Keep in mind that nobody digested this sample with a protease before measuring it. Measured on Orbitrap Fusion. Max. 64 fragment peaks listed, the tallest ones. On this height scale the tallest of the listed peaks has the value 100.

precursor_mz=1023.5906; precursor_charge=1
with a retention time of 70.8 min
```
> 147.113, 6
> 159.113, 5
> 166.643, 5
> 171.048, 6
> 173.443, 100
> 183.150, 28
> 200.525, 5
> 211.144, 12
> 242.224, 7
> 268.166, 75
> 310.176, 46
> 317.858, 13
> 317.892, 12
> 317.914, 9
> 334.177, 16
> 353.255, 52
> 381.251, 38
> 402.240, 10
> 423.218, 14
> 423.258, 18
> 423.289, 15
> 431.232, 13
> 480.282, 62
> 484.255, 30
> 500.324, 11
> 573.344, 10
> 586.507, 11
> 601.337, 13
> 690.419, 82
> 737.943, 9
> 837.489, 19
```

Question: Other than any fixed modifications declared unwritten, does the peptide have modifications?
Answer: No, none.

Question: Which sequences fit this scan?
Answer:
  VSFPIGIYK, probability 99%

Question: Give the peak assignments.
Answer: 147.113 (y1), 310.176 (y2), 423.258 (y3), 480.282 (y4), 690.419 (y6), 837.489 (y7), 334.177 (b3), 431.232 (b4), 601.337 (b6), 159.113 (a2), 573.344 (a6), 268.166 (int PIG), 381.251 (int PIGI)

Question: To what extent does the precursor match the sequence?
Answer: The calculated m/z equals 1023.5873; accordingly, the error equals +3.2 ppm.